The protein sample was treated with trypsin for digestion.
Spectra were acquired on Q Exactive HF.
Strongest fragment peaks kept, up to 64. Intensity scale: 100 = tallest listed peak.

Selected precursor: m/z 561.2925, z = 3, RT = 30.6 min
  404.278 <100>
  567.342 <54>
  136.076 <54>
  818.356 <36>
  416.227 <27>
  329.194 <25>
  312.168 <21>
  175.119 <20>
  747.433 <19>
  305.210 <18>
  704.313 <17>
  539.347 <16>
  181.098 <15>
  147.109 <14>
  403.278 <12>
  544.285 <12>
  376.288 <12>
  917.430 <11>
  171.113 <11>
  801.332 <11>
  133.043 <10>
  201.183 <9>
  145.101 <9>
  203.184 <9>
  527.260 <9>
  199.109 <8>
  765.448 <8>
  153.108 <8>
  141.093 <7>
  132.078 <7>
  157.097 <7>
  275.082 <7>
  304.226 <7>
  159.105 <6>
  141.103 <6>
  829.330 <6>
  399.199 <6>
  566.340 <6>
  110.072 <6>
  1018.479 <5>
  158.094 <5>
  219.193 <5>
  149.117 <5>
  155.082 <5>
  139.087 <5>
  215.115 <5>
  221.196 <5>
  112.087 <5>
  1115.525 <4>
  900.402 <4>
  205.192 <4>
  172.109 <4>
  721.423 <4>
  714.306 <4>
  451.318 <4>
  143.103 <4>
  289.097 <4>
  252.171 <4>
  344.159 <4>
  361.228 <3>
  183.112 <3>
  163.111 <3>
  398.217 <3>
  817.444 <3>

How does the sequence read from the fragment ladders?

Since the precursor at m/z 561.2925 has charge 3+, its neutral mass is 1680.856 Da.

Start at 19.018 (water plus a proton) and follow the y series from the C-terminus:
y1 175.119: +156.101 = R
y3 329.194: +154.075 = a mass that would fit G + P
y4 416.227: +87.033 = S
y5 544.285: +128.058 = Q
y6 704.313: +160.028 = C(+57.02)
y7 818.356: +114.043 = N
y8 917.430: +99.074 = V
y9 1018.479: +101.049 = T
y10 1115.525: +97.046 = P
Interval from the last y ion to the full peptide (MH+): 566.34 = a mass that would fit V + Y, after taking off the terminal +304.21

The b ions, taken from the N-terminus, build up from a proton (1.007):
b1 404.278: +403.271 = V with the terminal +304.21
b2 567.342: +163.064 = Y
b4 765.448: +198.106 = a mass that would fit P + T

From these steps alone: [+304.2054]-VYPTVNC[+57.0215]QS[154.075]R.

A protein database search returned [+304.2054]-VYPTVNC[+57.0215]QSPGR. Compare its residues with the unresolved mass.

PG accounts for the 154.075 gap (calc. 154.074).
The peptide's calculated mass is 1680.856 Da.

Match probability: 99%
Peak assignments: 112.087 (Imm-R-NH3), 133.043 (Imm-C(cam)), 136.076 (Imm-Y), 155.082 (PG internal), 158.094 (y1-NH3), 171.113 (PT-CO internal), 175.119 (y1), 181.098 (PT-H2O internal), 199.109 (PT internal), 215.115 (y2-NH3), 275.082 (NC[+57.0215] internal), 289.097 (C[+57.0215]Q internal), 312.168 (y3-NH3), 329.194 (y3), 376.288 (a1), 398.217 (y4-H2O), 399.199 (y4-NH3), 404.278 (b1), 416.227 (y4), 527.260 (y5-NH3), 539.347 (a2), 544.285 (y5), 567.342 (b2), 704.313 (y6), 747.433 (b4-H2O), 765.448 (b4), 801.332 (y7-NH3), 818.356 (y7), 900.402 (y8-NH3), 917.430 (y8), 1018.479 (y9), 1115.525 (y10)